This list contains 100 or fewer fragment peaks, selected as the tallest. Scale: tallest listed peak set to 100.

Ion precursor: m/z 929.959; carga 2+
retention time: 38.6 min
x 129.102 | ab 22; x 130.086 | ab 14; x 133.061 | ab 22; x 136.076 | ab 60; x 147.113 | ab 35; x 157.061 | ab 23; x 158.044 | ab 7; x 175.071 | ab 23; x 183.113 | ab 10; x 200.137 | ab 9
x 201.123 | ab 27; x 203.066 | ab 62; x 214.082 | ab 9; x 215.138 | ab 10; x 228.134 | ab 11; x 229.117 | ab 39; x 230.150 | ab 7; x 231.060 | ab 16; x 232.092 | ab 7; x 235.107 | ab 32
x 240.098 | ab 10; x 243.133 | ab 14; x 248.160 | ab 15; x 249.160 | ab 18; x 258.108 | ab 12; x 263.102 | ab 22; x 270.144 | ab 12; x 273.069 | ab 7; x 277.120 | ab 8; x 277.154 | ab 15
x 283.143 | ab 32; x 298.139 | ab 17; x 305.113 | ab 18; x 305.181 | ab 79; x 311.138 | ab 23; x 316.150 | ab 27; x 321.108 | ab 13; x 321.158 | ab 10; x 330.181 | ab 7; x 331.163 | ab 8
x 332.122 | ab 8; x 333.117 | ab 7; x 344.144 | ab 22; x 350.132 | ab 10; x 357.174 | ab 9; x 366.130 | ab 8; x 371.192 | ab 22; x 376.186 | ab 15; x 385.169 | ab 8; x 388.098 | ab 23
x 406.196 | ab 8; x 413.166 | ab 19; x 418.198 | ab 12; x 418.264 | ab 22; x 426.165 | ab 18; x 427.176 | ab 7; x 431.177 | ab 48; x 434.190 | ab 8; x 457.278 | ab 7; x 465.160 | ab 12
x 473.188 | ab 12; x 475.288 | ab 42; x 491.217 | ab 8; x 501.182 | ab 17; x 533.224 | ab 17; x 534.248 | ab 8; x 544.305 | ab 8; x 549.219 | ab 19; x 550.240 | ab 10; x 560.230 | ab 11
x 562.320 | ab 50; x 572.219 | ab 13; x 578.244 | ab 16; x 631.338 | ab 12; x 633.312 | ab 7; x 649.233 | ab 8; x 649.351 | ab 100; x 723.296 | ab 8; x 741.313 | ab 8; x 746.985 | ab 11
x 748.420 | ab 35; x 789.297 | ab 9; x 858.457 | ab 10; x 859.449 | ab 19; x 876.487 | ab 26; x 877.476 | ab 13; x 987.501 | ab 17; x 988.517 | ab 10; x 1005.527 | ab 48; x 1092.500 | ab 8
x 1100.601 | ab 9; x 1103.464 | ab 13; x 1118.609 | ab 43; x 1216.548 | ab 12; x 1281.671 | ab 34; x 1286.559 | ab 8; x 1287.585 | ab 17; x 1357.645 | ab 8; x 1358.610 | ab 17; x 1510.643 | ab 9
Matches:
1) SDLDFYLEQVSSGIGTK	99%
Mods: none; Elemental formula: C82H127N19O30; Theoretical neutral mass: 1857.8996 Da; Share of listed intensity explained: 73%; Bond coverage: 15 of 16; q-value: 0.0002; From protein: Multidrug resistance protein 1 (PF3D7_0523000, Q7K6A5); Position in protein: 153-169; Taxon: Plasmodium falciparum; Measured neutral mass: 1857.903 Da; Order taken from the database: S1-D2
Annotated peaks:
129.102 → y1-H2O
130.086 → y1-NH3
136.076 → imm. Y
147.113 → y1
175.071 → a2
200.137 → int(QV-CO)
201.123 → int(DL-CO)
203.066 → b2
214.082 → int(SSG-H2O)
215.138 → int(LE-CO)
228.134 → int(QV)
229.117 → int(DL)
230.150 → y2-H2O
232.092 → int(SSG)
235.107 → int(DF-CO)
240.098 → int(EQ-H2O)
243.133 → int(LE)
248.160 → y2
249.160 → int(YL-CO)
258.108 → int(EQ)
263.102 → int(DF)
277.154 → int(YL)
283.143 → int(FY-CO)
298.139 → b3-H2O
305.181 → y3
311.138 → int(FY)
316.150 → b3
331.163 → int(VSSG)
344.144 → int(DLD)
357.174 → int(EQV)
371.192 → int(LEQ)
376.186 → int(LDF)
406.196 → int(YLE)
413.166 → b4-H2O
418.264 → y4
426.165 → int(DFY)
431.177 → b4
457.278 → y5-H2O
475.288 → y5
491.217 → int(DLDF)
544.305 → y6-H2O
560.230 → b5-H2O
562.320 → y6
578.244 → b5
631.338 → y7-H2O
649.351 → y7
723.296 → b6-H2O
741.313 → b6
748.420 → y8
858.457 → y9-H2O
859.449 → y9-NH3
876.487 → y9
987.501 → y10-H2O
1005.527 → y10
1100.601 → y11-H2O
1118.609 → y11
1281.671 → y12

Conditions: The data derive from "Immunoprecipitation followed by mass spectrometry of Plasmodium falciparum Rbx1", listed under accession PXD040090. The sample originates from Plasmodium falciparum 3D7. Interaction partners of the Plasmodium falciparum RING-box protein Rbx1 were identified by Myc-Trap immunoprecipitation from parasites episomally expressing myc-tagged PfRbx1. Wild type D10 parasites processed the same way served as the control, with three experiments each. Conditions of this sample: genotype: episomal PfRbx1-myc expression; treatment: Myc-Trap immunoprecipitation; extract: anti-Myc immunoprecipitate eluate. Peptides were produced with trypsin as the protease. For these measurements the instrument was Q Exactive HF and fragmentation was done by HCD.